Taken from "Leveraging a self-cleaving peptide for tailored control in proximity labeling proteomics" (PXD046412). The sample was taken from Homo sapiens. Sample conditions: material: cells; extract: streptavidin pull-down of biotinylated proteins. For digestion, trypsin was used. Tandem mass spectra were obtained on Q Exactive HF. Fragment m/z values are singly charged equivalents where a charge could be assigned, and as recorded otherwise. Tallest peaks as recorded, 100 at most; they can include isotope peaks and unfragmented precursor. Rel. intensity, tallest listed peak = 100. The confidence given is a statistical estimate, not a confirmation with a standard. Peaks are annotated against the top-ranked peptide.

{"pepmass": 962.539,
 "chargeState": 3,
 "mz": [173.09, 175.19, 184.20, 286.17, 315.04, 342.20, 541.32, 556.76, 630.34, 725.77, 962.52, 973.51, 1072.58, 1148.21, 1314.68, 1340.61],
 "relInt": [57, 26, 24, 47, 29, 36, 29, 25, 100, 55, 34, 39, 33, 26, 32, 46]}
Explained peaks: 630.34 y11^2, 973.51 b9, 1072.58 b10
ID: M(ox)ASPRTVTIVALSVALGLFFVFMGTIK - 60%